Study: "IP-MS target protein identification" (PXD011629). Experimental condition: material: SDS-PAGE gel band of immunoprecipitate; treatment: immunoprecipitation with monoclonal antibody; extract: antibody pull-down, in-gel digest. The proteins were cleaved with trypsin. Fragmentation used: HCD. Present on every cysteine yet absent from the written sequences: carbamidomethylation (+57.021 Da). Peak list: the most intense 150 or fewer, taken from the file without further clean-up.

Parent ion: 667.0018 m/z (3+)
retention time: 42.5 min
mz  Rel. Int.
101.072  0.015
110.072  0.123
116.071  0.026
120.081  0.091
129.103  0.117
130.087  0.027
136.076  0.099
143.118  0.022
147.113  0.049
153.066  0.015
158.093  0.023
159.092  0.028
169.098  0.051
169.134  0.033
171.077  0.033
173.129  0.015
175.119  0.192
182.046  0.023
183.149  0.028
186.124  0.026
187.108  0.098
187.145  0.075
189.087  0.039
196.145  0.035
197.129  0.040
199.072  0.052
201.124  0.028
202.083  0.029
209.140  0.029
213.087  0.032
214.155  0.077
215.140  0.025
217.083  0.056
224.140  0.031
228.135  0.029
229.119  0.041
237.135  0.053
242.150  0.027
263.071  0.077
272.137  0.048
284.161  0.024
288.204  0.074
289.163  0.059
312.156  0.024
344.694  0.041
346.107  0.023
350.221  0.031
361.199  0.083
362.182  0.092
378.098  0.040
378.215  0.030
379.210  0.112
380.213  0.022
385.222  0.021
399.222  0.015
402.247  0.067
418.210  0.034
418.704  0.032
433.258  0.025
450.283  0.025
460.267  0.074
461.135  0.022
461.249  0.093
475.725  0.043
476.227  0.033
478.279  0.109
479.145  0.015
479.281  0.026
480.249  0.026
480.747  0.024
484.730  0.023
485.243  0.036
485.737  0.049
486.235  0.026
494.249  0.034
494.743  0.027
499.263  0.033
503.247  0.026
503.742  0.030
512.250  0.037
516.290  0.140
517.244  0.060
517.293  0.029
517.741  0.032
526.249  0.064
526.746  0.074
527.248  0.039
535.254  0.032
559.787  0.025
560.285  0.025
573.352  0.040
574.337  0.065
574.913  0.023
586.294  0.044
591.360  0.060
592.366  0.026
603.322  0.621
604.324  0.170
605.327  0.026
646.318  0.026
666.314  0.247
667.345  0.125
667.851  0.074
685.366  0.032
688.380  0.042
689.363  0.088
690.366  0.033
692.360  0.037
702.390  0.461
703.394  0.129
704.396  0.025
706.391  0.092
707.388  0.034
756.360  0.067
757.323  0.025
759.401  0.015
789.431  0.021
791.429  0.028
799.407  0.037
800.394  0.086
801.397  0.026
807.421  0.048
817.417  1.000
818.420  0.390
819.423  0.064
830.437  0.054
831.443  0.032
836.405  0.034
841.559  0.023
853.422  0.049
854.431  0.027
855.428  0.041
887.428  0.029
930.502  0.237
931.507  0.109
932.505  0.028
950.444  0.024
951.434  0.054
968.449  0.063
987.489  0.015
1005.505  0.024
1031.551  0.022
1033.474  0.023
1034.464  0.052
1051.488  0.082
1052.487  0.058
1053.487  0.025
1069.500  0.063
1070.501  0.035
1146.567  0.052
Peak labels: a1 101.072; imm. H 110.072; y1-NH3 158.093; internal VS-H2O 169.098; y1 175.119; internal VS 187.108; internal TI-CO 187.145; internal DT-CO 189.087; internal TI-H2O 197.129; internal DT-H2O 199.072; internal ID-CO 201.124; internal SN 202.083; internal HV-CO 209.140; a2 214.155; internal TI 215.140; internal DT 217.083; b2-H2O 224.140; internal NL 228.135; internal ID 229.119; internal HV 237.135; b2 242.150; internal DM[Oxidation] 263.071; y2-NH3 272.137; y2 289.163; b6-H2O^2 344.694; internal IHV 350.221; b3-H2O 361.199; b3-NH3 362.182; internal DM[Oxidation]D 378.098; b3 379.210; b3 iso1 380.213; y3-NH3 385.222; y3 402.247; b7-H2O^2 418.210; b7-NH3^2 418.704; a4 450.283; b4-H2O 460.267; b4-NH3 461.249; b8-H2O^2 475.725; b8-H2O^2 iso1 476.227; b4 478.279; internal DM[Oxidation]DT 479.145; b4 iso1 479.281; b8^2 484.730; y4-NH3 499.263; y4 516.290; y4 iso1 517.293; b9-H2O^2 526.249; b9-NH3^2 526.746; b9-NH3^2 iso1 527.248; b9^2 535.254; b5-H2O 573.352; b5-NH3 574.337; y5-NH3 586.294; b5 591.360; b5 iso1 592.366; y5 603.322; y5 iso1 604.324; y5 iso2 605.327; y6-NH3 685.366; b6-H2O 688.380; b6-NH3 689.363; b6-NH3 iso1 690.366; y6 702.390; y6 iso1 703.394; y6 iso2 704.396; b6 706.391; b6 iso1 707.388; b7-CH4SO 789.431; y7-H2O 799.407; y7-NH3 800.394; y7-NH3 iso1 801.397; y7 817.417; y7 iso1 818.420; y7 iso2 819.423; b7-NH3 836.405; b7 853.422; b7 iso1 854.431; y8 930.502; y8 iso1 931.507; y8 iso2 932.505; b8-H2O 950.444; b8-NH3 951.434; b8 968.449; b9-CH4SO 1005.505; y9 1031.551; b9-H2O 1051.488; b9-H2O iso1 1052.487; b9-H2O iso2 1053.487; b9 1069.500; b9 iso1 1070.501; y10 1146.567
Plausible peptides:
  QIHVIDM[Oxidation]DTIDVSNLNR [99%]
Calculated mass: 1997.9840 Da
Backbone bonds with an ion: 15 of 16
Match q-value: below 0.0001